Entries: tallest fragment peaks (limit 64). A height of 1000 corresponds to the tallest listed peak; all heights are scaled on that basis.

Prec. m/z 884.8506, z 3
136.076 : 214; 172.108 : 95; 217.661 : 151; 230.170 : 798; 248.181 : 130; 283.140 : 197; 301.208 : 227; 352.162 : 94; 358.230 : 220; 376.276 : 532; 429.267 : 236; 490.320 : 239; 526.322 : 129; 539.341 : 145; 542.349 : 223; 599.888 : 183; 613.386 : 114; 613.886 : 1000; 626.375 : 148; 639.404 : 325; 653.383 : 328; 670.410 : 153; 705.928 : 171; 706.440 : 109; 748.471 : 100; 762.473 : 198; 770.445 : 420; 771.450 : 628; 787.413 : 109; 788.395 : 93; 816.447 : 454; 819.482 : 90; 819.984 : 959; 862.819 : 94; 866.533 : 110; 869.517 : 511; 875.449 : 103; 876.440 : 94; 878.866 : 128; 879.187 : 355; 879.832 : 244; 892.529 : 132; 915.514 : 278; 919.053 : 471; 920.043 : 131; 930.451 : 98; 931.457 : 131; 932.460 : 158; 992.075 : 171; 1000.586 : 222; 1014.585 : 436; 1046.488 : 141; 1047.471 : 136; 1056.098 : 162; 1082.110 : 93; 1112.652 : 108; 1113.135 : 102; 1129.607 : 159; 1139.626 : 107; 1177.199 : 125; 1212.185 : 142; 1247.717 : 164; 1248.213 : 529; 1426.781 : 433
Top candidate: [TMT6plex]-AQIQAQK[TMT6plex]PSIDVVYYNK[TMT6plex]
Match probability: 0.99
PTMs: a TMT 6/10/11-plex tag on the N-terminus, a TMT 6/10/11-plex tag on K7 and a TMT 6/10/11-plex tag on K17
Monoisotopic mass: 2651.5255 Da
Precursor mass error: +1.7 ppm
Share of listed intensity explained: 54%
Protein: Sideroflexin-3 (Sfxn3, Q9JHY2)
Residues: 303-319
Species: Rattus norvegicus
Peak assignments: [(376.276, "y1"), (490.320, "y2"), (653.383, "y3"), (816.447, "y4"), (915.514, "y5"), (1014.585, "y6"), (1129.607, "y7"), (1426.781, "y10"), (892.529, "y11++"), (992.075, "y13++"), (1056.098, "y14++"), (1112.652, "y15++"), (301.208, "b1"), (429.267, "b2"), (542.349, "b3"), (670.410, "b4"), (613.886, "b7++"), (705.928, "b9++"), (762.473, "b10++"), (819.984, "b11++"), (919.053, "b13++"), (1000.586, "b14++"), (1082.110, "b15++"), (136.076, "imm. Y"), (230.170, "tag ion")]

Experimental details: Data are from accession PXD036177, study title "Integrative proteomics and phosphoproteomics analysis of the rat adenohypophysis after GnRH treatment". The sample derives from Rattus norvegicus. Experimental condition: material: adenohypophysis; multiplexed conditions: negative control and GnRH (gonadorelin) treated. The proteins underwent trypsin digestion. The spectra come from Q Exactive HF, and fragmentation was by HCD.